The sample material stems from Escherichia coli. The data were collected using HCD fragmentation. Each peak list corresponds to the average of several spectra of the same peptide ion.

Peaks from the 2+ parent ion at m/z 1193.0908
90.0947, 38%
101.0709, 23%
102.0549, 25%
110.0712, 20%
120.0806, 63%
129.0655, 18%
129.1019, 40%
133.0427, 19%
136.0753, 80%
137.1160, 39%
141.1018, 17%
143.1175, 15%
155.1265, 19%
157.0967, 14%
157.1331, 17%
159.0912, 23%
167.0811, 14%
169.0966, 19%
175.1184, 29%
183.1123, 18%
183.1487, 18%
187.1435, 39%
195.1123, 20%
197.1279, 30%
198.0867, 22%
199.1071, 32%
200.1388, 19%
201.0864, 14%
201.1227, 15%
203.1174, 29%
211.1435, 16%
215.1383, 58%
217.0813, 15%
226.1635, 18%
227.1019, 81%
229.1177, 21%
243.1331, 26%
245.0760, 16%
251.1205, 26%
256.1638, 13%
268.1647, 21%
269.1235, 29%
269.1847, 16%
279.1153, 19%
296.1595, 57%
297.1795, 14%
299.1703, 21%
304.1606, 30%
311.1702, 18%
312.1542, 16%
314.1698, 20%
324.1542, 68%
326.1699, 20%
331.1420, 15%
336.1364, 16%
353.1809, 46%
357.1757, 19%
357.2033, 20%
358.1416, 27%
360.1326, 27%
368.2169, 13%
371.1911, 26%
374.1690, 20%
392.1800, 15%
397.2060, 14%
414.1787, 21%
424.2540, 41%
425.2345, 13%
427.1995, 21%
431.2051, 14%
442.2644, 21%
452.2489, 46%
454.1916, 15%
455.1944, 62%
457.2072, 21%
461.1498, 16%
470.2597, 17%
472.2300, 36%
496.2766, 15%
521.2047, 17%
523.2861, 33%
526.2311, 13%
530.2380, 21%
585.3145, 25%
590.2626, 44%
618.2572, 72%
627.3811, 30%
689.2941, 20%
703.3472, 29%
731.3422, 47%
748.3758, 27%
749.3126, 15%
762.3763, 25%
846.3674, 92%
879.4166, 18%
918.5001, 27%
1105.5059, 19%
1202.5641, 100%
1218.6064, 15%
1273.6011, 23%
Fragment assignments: 155.1265 y1 +K[+8.0142], 226.1635 y2 +A, 357.2033 y3 +M, 472.2300 y4 +D, 585.3145 y5 +I, 748.3758 y6 +Y, 879.4166 y7 +M, 1105.5059 y9 +PE, 1202.5641 y10 +P, 1273.6011 y11 +A, 243.1331 b2 +EL, 314.1698 b3 +A, 371.1911 b4 +G, 470.2597 b5 +V, 137.1160 y1-H2O, 296.1595 b3-H2O, 353.1809 b4-H2O, 452.2489 b5-H2O, 523.2861 b6-H2O, 102.0549 a1, 215.1383 a2, 442.2644 a5, 256.1638 AIA internal, 299.1703 AGVA internal, 324.1542 PPE internal, 331.1420 C[+57.0215]AV internal, 358.1416 PEM internal, 360.1326 AGC[+57.0215]A internal, 392.1800 YID internal, 455.1944 PPEM internal, 521.2047 PEMY internal, 618.2572 PPEMY internal, 731.3422 PPEMYI internal, 749.3126 PEMYID internal, 133.0427 imm(C(cam)), 136.0753 imm(Y)
Possible sequences:
#1 ELAGVAGC[+57.0215]AVAIAPPEMYIDMAK[+8.0142] (0.99)
Protein match: Triosephosphate isomerase (tpiA, P0A858) | Protein positions: 29-51 | Species: Escherichia coli